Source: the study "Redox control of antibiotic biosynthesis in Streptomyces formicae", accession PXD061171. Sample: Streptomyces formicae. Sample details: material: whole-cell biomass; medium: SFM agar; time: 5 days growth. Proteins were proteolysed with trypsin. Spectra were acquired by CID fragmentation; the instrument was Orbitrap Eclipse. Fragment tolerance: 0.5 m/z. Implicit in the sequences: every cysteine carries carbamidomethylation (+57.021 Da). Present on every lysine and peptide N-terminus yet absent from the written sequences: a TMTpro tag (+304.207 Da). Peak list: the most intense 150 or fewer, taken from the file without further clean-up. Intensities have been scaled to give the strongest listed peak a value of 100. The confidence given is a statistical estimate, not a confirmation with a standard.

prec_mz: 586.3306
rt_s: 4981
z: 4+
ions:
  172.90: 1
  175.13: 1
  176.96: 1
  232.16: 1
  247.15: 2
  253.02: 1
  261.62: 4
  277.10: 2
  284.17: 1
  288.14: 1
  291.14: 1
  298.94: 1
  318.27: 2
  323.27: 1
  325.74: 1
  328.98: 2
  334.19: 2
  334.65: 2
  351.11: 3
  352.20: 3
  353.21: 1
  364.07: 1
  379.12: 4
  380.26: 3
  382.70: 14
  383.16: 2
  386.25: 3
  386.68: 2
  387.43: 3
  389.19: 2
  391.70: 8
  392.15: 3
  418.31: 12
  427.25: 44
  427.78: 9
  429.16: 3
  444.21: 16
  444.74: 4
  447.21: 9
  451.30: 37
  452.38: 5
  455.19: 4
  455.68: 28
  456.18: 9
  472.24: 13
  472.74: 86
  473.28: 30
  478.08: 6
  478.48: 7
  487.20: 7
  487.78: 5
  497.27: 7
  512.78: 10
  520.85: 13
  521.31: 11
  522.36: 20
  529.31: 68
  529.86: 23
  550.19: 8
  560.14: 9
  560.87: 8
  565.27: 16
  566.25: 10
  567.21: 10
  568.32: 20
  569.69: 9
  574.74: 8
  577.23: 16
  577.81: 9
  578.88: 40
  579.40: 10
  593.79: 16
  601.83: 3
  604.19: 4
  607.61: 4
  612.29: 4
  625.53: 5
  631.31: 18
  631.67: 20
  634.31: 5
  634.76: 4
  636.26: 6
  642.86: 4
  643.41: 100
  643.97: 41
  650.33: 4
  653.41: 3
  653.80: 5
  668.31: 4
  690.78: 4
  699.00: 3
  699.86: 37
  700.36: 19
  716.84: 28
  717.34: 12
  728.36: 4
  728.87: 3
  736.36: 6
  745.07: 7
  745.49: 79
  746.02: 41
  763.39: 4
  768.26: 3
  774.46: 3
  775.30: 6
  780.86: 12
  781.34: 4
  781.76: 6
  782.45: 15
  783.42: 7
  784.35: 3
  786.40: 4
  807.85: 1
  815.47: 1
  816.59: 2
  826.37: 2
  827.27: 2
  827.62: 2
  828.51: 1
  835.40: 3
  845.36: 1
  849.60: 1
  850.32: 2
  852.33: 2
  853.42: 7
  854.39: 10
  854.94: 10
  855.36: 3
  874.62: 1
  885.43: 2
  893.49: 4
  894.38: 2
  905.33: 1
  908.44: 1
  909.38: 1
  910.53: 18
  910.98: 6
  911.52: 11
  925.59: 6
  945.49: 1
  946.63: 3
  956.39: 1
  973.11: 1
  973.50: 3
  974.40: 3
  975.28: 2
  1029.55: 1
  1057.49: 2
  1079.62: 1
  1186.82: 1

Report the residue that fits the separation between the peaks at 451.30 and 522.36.
A difference of 71.06 is observed; it matches alanine (A), residue mass 71.04.

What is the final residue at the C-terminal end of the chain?
K (lysine).

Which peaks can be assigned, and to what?
| m/z | ion |
|---|---|
| 451.30 | y1 +K |
| 522.36 | y2 +A |
| 444.21 | y5^2 +DHI |
| 472.74 | y6^2 +G |
| 578.88 | y8^2 +VL |
| 716.84 | y10^2 +FE |
| 745.49 | y11^2 +G |
| 780.86 | y12^2 +A |
| 521.31 | y12^3 |
| 418.31 | b1 +L |
| 668.31 | b3 +YS |
| 782.45 | b4 +N |
| 853.42 | b5 +A |
| 427.25 | b5^2 |
| 910.53 | b6 +G |
| 593.79 | b8^2 +FE |
| 699.86 | b10^2 +VL |
| 854.39 | b13^2 +GDH |
| 946.63 | b15^2 +IA |
| 893.49 | b6-NH3 |
| 529.31 | y7^2 or b7^2 |
| 643.41 | y9^2 or b9^2 |
| 452.38 | y1 iso1 |
| 783.42 | b4 iso1 |
| 894.38 | b6-NH3 iso1 |

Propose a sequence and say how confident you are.
LYSNAGFEVLGDHIAK, 0.99